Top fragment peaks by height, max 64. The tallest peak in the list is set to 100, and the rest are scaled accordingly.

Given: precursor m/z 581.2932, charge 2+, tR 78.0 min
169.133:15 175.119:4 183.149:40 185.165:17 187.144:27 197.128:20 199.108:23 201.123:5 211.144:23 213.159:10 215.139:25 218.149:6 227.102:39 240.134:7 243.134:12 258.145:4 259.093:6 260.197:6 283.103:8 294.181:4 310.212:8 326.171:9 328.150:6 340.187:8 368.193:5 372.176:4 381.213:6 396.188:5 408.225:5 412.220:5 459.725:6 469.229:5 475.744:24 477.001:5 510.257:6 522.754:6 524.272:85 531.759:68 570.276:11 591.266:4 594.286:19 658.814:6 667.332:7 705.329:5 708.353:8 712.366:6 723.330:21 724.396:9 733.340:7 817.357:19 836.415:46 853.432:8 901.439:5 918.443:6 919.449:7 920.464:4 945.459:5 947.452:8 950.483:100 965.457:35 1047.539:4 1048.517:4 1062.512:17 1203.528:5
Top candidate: VPELEGENFK - 99%
Theoretical neutral mass: 1160.5714 Da | Share of listed intensity explained: 31% | Backbone bonds with an ion: 7 of 9 | Protein match: 5-methyltetrahydropteroyltriglutamate--homocysteine methyltransferase (metE, O67606) | Organism: Aquifex aeolicus | Observed mass: 1160.572 Da | Specificity: one end was not made by the enzyme | Residues the ladder does not order: G6-E7, F9-K10
Marked peaks:
- 169.133: a2
- 197.128: b2
- 294.181: y2
- 326.171: b3
- 340.187: internal-PEL
- 372.176: internal-ELE
- 408.225: y3
- 469.229: internal-PELE
- 522.754: y9-H2O 2+
- 531.759: y9 2+
- 594.286: y5
- 723.330: y6
- 836.415: y7
- 947.452: y8-H2O
- 965.457: y8
- 1062.512: y9

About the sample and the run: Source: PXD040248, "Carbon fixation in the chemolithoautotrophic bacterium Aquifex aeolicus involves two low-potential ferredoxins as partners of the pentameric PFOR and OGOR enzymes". The sample material stems from Aquifex aeolicus. Recorded for this sample: strain: VF5; material: cells; medium: SME mineral medium with thiosulfate under H2/CO2; time: late exponential phase; extract: total protein extract (5% SDS), S-Trap digestion. Digestion was done with trypsin. MS/MS on Q Exactive, fragmentation by HCD.